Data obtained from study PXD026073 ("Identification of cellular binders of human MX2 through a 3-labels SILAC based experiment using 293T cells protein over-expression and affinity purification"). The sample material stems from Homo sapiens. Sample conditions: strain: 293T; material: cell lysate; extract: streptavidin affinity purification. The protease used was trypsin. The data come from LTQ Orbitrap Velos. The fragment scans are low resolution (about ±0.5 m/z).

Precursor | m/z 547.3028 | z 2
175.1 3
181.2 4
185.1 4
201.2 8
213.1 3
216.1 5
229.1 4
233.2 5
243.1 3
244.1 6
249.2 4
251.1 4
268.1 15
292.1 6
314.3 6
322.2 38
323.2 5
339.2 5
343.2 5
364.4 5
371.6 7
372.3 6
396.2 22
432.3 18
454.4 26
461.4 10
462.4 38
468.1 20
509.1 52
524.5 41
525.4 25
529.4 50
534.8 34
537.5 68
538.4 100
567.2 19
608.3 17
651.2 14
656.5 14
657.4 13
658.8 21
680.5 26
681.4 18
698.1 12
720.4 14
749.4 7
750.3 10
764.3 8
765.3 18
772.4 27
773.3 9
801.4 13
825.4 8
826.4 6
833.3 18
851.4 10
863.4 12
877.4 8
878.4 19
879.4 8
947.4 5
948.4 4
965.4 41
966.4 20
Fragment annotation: precursor-H2O^2 = 538.4; y4 = 509.1; y3 = 396.2; b4-H2O = 468.1; b5-H2O = 567.2; y5 = 608.3; y2 = 268.1; y6-NH3 = 720.4; y7 = 851.4; b3-H2O = 339.2; y8-NH3 = 947.4; y1 = 181.2; y2-NH3 = 251.1; y8-NH3 isotope = 948.4; b2 = 243.1
Rank 1: ELNEVLQSR[+6.0201]
Match confidence: 99%
PTMs: a heavy SILAC label on R9
Chemical formula: C39[13C]6H78N14O17
Explained intensity: 28%
Cleavages seen: 6 of 8
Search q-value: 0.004
Measured neutral mass: 1092.591 Da